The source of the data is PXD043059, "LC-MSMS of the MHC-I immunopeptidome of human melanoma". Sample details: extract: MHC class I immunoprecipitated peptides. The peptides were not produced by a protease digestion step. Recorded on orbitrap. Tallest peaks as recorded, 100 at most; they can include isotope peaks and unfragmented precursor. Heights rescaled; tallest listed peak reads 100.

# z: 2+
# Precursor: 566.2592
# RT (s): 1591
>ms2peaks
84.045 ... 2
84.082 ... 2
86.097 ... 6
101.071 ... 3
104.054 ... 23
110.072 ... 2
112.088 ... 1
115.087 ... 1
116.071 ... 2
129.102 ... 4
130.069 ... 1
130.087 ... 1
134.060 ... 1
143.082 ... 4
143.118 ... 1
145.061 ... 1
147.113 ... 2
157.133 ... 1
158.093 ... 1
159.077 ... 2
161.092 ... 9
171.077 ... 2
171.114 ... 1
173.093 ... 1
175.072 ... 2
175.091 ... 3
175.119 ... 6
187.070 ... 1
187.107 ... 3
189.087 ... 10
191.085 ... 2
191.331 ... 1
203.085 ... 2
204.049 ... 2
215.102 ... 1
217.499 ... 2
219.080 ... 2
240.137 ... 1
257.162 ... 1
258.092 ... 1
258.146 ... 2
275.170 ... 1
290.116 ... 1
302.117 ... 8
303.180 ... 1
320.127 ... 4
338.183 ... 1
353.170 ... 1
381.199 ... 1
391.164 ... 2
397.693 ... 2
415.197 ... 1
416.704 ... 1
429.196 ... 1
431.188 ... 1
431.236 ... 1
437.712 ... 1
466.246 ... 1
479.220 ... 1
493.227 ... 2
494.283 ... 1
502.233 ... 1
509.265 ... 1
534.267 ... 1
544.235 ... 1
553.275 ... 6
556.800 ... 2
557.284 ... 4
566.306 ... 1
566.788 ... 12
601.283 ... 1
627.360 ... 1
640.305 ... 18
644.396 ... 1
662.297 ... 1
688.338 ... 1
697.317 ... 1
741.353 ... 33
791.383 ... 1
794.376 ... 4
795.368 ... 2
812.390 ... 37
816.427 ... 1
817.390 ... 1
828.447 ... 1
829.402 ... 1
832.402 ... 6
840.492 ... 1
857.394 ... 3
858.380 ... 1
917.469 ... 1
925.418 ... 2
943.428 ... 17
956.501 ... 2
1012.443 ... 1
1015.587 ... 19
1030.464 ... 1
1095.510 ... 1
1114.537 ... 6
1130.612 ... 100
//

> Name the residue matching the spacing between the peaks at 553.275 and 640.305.
A difference of 87.030 is observed; it matches serine (S), residue mass 87.032.

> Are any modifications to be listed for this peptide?
The answer is no.

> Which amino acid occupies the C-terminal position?
Residue: arginine (R).

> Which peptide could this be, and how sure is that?
1) TSMATSSQYR	99%

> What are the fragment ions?
175.119 is y1 +R | 338.183 is y2 +Y | 553.275 is y4 +SQ | 640.305 is y5 +S | 741.353 is y6 +T | 812.390 is y7 +A | 943.428 is y8 +M | 1030.464 is y9 +S | 189.087 is b2 +TS | 320.127 is b3 +M | 391.164 is b4 +A | 158.093 is y1-17 | 794.376 is y7-18 | 795.368 is y7-17 | 397.693 is y7-18^2+ | 925.418 is y8-18 | 1012.443 is y9-18 | 171.077 is b2-18 | 302.117 is b3-18 | 161.092 is a2 | 173.093 is int AT | 175.072 is int SS | 175.091 is int MA-28 | 191.085 is int SM-28 | 203.085 is int MA | 219.080 is int SM | 290.116 is int SMA | 84.045 is Imm-Q-17 | 101.071 is Imm-Q | 104.054 is Imm-M | 112.088 is Imm-R-17

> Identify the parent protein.
Cyclin-dependent kinase 2-associated protein 1 (CDK2AP1, O14519), residues 27 to 36.

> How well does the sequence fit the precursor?
Calc. m/z 566.2586, error +1.1 ppm.

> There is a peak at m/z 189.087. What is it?
What appears at m/z 189.087 is b2, namely the first 2 residues (TS), charge 1+.